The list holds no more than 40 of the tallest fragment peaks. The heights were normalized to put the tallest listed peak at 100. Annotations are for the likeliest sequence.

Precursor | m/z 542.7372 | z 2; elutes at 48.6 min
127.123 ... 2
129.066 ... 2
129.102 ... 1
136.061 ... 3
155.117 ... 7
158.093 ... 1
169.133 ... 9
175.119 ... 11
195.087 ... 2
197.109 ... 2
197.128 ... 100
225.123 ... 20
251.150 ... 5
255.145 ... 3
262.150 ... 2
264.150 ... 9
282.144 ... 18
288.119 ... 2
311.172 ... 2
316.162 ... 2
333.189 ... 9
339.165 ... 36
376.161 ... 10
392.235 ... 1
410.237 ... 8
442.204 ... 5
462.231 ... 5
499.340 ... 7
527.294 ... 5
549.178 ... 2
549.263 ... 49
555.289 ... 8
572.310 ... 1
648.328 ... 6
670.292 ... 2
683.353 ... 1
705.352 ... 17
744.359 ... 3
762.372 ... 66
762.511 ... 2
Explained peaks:
175.119: y1
262.150: y2
333.189: y3
462.231: y4
549.263: y5
648.328: y6
705.352: y7
762.372: y8
158.093: y1-NH3
316.162: y3-NH3
744.359: y8-H2O
225.123: b2-H3PO4
282.144: b3-H3PO4
339.165: b4-H3PO4
288.119: int(SEA)
Top hit: [+42.0106]-S[+79.9663]LGGVSEASR, probability 99%
Formula: C40H70N13O20P; Monoisotopic mass: 1083.4598 Da; Error: +0.1 ppm; Bonds covered: 8 of 9; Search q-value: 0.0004; Measured neutral mass: 1083.460 Da; Order taken from the database: S1-L2

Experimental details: The origin of the sample is Mus musculus. The study tests whether the sulforaphane complex SFX-01 inhibits hyperactive Shp2 in a Ptpn11 D61G mouse model of Noonan syndrome. For phosphoproteomics, CD11b+ myeloid bone marrow cells from wild-type or Ptpn11 D61G heterozygous mice were treated with PBS or 10 µM SFX-01 for 2 h, and their phosphopeptides were profiled. Digestion protease: trypsin. Instrument used: Q Exactive.